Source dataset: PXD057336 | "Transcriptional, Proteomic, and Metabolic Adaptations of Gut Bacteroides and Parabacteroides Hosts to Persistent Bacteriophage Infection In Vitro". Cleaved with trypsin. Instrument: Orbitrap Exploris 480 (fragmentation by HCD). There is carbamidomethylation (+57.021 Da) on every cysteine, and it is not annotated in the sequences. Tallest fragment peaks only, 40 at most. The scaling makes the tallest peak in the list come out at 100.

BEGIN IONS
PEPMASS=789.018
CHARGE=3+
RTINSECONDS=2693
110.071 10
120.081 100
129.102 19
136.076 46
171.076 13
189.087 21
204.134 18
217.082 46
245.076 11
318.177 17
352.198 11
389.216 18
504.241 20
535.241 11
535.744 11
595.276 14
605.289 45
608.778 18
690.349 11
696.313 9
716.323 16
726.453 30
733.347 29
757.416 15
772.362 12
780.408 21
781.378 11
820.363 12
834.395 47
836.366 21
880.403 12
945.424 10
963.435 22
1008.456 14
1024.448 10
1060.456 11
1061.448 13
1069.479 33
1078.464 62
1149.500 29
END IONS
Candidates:
1. TDYSKTTTGNFADETQTDANGK [high, 99%]
Formula: C97H149N27O42
Stretches of unproven order: T1-D2, Y3-K5, T7-N10, G21-K22
What each peak is:
ion	m/z
y2+	204.134
y3+	318.177
y4+	389.216
y5+	504.241
y6+	605.289
y7+	733.347
y8+	834.395
y9+	963.435
y10+	1078.464
y11+	1149.500
b2+	217.082
b5+	595.276
b6+	696.313
b10+	1069.479
b10++	535.241
b11++	608.778
b19++	1024.448
y1-H2O+	129.102
y7-NH3+	716.323
y9-H2O+	945.424
y10-H2O+	1060.456
b8-H2O+	880.403
a2+	189.087
internal DE	245.076
imm. F	120.081
imm. Y	136.076
b10++ 13C	535.744